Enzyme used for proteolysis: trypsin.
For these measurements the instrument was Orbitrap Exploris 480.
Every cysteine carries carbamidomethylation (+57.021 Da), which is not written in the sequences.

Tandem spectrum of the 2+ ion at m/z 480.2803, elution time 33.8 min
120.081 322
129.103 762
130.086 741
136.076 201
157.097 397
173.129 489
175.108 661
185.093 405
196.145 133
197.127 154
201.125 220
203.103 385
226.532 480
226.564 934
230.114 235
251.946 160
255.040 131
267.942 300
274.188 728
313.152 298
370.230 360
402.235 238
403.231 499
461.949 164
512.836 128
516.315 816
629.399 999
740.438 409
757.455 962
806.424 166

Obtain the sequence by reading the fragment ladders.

The uncharged mass of the precursor at m/z 480.2803 (2+) is 958.546 Da.

From the C-terminus, the y series, with water plus one proton (19.018) as its origin:
y2 274.188: +255.170 = a gap that may be R + V (this step gives no order)
y3 403.231: +129.043 = E
y4 516.315: +113.084 = L/I
y5 629.399: +113.084 = L/I
y6 757.455: +128.056 = Q
From the last y ion to the intact peptide (MH+): 202.10 = possibly T + T

Together the steps give <202.10>QLLE<255.170>, with each open stretch written as its mass. Any L could be I.

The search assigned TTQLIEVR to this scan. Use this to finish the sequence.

The gap of 202.10 is TT, calculated 202.095.
The gap of 255.170 is VR, calculated 255.170.
Whole peptide: calculated 958.545 Da, measured 958.546.

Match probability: 99%
Peak identities: [(175.108, "a(2)"), (185.093, "b(2)-H2O"), (203.103, "b(2)"), (230.114, "internal TQ"), (274.188, "y(2)"), (313.152, "b(3)-H2O"), (370.230, "y(6)-H2O++"), (403.231, "y(3)"), (516.315, "y(4)"), (629.399, "y(5)"), (740.438, "y(6)-NH3"), (757.455, "y(6)")]